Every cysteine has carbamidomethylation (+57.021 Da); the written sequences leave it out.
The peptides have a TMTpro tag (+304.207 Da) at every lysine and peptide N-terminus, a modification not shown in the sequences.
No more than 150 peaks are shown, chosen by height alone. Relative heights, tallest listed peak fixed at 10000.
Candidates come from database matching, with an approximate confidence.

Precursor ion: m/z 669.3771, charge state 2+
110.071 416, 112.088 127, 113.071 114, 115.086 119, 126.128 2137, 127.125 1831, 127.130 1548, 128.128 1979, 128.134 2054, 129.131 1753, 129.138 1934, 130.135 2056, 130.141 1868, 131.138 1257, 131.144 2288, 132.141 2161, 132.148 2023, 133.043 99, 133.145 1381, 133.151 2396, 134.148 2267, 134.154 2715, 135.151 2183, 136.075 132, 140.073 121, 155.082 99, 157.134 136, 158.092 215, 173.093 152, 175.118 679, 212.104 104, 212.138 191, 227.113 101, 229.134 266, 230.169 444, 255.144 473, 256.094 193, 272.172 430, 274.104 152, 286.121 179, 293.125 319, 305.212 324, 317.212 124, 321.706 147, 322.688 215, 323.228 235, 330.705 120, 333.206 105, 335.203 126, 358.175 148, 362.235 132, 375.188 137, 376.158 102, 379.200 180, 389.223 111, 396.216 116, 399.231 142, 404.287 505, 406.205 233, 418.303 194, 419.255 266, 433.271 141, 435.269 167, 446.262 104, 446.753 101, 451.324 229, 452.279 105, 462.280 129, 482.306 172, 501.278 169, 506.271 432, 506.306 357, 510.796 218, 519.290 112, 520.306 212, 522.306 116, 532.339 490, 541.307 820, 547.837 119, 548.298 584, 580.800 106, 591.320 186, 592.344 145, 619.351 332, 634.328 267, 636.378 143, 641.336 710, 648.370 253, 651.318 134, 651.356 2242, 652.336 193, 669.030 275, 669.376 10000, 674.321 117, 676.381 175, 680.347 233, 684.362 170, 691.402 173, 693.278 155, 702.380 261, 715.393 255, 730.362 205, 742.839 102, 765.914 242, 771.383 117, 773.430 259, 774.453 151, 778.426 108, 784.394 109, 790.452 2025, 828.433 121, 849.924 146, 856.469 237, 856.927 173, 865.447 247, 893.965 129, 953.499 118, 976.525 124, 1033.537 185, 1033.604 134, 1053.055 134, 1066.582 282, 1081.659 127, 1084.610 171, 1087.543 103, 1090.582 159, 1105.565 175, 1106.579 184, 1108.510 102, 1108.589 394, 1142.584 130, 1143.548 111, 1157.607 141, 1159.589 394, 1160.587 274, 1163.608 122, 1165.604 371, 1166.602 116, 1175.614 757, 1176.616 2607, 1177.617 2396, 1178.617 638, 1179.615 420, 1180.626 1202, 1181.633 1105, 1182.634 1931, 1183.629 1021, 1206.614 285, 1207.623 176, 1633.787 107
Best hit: GGEPGPGPLPR
ID confidence: 99%
Modified residues: only the fixed ones
Matched intensity: 62%
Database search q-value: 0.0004
Source protein: Dystrophia myotonica WD repeat-containing protein (DMWD, Q09019)
Protein positions: 478-488
Explained peaks: y1 +R 175.118, y2 +P 272.172, y4 +PL 482.306, y6 +PG 636.378, y8 +PG 790.452, y10 +GE 976.525, b1 +G 362.235, b2 +G 419.255, b3 +E 548.298, b5 +PG 702.380, b8 +PGP 953.499, b9 +L 1066.582, y1-NH3 158.092, y2-NH3 255.144, y5-NH3 522.306, y6-NH3 619.351, y7-NH3 676.381, y8-NH3 773.430, b5-H2O 684.362, a3 520.306, prec(2+) 669.376, int. GPG 212.104, int. PGPGP 406.205, int. PGPGPL 519.290, tag ion 305.212, reporter 126.128, reporter 127.125, reporter 127.130, reporter 128.128, reporter 128.134, reporter 129.131, reporter 129.138, reporter 130.135, reporter 130.141, reporter 131.138, reporter 131.144, reporter 132.141, reporter 132.148, reporter 133.145, reporter 133.151, reporter 134.148, reporter 134.154, reporter 135.151

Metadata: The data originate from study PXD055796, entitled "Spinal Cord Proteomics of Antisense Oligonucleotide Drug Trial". The sample was obtained from Homo sapiens. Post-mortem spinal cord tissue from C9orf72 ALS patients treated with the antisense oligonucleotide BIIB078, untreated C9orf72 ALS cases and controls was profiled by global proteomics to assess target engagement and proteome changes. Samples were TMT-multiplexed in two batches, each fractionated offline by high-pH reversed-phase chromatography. The sample: run type: fraction series; material: spinal cord tissue; extract: high-pH reversed-phase peptide fraction; fraction: 58. Protease for the digest: trypsin. Spectra from Orbitrap Astral, fragmentation method HCD.